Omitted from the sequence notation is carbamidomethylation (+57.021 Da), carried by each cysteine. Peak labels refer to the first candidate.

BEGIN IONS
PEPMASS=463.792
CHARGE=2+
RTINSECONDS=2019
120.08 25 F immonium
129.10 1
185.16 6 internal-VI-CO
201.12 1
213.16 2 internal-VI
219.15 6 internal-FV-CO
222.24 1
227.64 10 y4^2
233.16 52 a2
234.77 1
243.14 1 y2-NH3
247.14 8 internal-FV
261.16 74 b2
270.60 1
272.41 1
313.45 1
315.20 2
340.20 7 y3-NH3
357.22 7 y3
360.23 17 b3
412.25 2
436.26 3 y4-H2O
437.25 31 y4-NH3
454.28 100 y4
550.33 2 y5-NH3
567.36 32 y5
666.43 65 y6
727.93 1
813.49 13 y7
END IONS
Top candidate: IFVIPPGR[+28.0313] (prob. 0.85)
Mods: dimethylation on R8 | Explained intensity: 97% | From protein: Fused isobutyryl-CoA mutase (icmF, A5FHG1) | Location: 423-430 | Organism: Flavobacterium johnsoniae | Order not fixed by the main ion series: P6-R8

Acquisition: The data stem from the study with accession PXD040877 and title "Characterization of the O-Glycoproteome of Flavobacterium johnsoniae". Species sampled: Flavobacterium johnsoniae UW101. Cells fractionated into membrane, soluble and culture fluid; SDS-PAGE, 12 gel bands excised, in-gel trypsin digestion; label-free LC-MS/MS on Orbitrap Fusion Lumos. Sample conditions: strain: UW101; material: soluble fraction; extract: SDS-PAGE gel bands, trypsin digest. Proteolysis: trypsin. Recorded on Orbitrap Fusion Lumos.